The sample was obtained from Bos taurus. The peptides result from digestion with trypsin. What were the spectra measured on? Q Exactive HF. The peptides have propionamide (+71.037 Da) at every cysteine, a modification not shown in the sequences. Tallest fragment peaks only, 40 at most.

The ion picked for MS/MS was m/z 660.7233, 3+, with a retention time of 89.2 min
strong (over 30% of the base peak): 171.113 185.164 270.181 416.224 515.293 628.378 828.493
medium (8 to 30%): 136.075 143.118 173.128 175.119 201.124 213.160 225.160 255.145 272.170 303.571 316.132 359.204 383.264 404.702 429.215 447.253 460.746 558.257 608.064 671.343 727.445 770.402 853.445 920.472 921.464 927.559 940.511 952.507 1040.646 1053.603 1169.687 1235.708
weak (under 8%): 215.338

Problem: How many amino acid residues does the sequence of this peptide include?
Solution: The peptide has 19 residues.

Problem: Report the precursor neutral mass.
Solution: 1979.148 Da, obtained as 3 × (m/z − 1.00728).

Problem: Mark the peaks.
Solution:
a2 143.118
b2 171.113
int(VT-CO) 173.128
y1 175.119
int(LV-CO) 185.164
int(VT) 201.124
int(LV) 213.160
y2-NH3 255.145
b3 270.181
y2 272.170
int(PM[Oxidation]A) 316.132
y3 359.204
b4 383.264
y4 416.224
int(LPM[Oxidation]A) 429.215
y5 515.293
int(PM[Oxidation]ALE) 558.257
y6 628.378
int(PM[Oxidation]ALEL) 671.343
y7 727.445
y8 828.493
y9 927.559
b9 940.511
y10 1040.646
b10 1053.603
y11 1169.687
b12-H2O 1235.708

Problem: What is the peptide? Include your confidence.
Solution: GLVLPM[Oxidation]ALELVTVLVGSPR
Certainty: secure
Alternative assignments: -